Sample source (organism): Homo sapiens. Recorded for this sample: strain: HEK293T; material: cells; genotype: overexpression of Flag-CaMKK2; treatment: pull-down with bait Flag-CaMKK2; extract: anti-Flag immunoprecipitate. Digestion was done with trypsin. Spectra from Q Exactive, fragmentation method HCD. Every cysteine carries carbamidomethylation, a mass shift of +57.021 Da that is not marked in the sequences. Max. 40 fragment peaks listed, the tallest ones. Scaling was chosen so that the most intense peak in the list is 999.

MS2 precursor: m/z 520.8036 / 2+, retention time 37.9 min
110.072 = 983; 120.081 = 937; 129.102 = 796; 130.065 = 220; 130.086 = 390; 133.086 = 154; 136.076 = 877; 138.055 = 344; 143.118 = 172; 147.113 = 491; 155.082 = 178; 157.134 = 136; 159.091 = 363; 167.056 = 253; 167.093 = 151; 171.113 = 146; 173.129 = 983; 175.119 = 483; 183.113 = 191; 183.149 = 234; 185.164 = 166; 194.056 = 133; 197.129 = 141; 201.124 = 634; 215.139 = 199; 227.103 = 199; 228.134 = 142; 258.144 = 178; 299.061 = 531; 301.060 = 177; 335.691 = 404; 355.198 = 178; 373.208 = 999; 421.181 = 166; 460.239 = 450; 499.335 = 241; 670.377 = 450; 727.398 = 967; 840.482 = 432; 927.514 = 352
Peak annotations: [(147.113, "y1"), (373.208, "y3"), (460.239, "y4"), (670.377, "y6"), (335.691, "y6 2+"), (727.398, "y7"), (840.482, "y8"), (927.514, "y9"), (201.124, "b2"), (129.102, "y1-H2O"), (130.086, "y1-NH3"), (258.144, "y2-H2O"), (355.198, "y3-H2O"), (183.113, "b2-H2O"), (173.129, "a2"), (143.118, "LG-CO internal"), (155.082, "GP internal"), (171.113, "LG internal"), (227.103, "PE internal")]
Candidate: LSLGPLSPEK
Confidence: 99%
Molecular formula: C47H81N11O15
Precursor mass error: +1.2 ppm
Share of listed intensity explained: 55%
From protein: Proline/serine-rich coiled-coil protein 1 (PSRC1, Q6PGN9)
Species: Homo sapiens
Measured neutral mass: 1039.593 Da
Order not shown by the fragments: P5-L6, P8-E9